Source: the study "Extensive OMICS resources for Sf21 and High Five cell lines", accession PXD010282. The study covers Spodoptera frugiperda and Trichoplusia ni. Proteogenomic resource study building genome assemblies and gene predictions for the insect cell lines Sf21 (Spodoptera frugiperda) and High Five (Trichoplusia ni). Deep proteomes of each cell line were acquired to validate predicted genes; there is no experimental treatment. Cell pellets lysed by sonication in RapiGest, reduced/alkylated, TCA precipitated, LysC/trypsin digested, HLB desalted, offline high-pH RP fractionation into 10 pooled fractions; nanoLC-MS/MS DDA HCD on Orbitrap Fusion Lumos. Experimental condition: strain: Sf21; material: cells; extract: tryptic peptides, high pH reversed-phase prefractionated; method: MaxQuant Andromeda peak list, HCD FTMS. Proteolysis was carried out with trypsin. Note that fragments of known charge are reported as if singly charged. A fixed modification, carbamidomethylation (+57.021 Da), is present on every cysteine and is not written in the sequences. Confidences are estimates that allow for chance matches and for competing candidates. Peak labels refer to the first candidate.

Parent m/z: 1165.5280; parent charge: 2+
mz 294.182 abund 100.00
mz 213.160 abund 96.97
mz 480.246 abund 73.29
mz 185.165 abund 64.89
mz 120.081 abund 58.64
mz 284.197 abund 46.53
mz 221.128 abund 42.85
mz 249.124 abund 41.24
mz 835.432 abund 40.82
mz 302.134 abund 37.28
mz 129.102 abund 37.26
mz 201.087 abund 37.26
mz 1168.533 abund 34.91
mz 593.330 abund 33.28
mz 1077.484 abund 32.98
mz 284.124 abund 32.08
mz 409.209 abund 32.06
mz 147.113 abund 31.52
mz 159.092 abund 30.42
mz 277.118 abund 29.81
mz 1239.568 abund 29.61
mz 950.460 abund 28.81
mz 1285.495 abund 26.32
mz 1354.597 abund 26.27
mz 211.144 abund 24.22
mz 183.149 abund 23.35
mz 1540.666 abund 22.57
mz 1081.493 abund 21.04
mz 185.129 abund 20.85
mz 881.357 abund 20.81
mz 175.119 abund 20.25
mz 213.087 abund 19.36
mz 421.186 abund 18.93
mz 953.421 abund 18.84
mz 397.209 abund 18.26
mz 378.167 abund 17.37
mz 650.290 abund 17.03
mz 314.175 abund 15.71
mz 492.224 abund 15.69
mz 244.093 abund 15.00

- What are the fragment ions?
  147.113 y1, 294.182 y2, 409.209 y3, 480.246 y4, 593.330 y5, 835.432 y7, 950.460 y8, 1081.493 y9, 1168.533 y10, 1239.568 y11, 1354.597 y12, 1540.666 y14, 213.160 b2, 284.197 b3, 129.102 y1-H2O, 185.165 a2, 185.129 int(LA), 201.087 int(AE), 221.128 int(TF-CO), 249.124 int(TF), 277.118 int(FE), 284.124 int(AET-H2O), 302.134 int(AET), 378.167 int(ETF), 120.081 immonium F

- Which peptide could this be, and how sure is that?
  VLAETFEGEDASMDNQIADFK
Conf.: very strong

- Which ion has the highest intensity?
  What appears at m/z 294.182 is y2, namely the last 2 residues (FK), charge 1+.

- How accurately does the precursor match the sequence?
  The calculated m/z comes out at 1165.5283, for an error of -0.2 ppm.

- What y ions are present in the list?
  y1, y2, y3, y4, y5, y7, y8, y9, y10, y11, y12 and y14.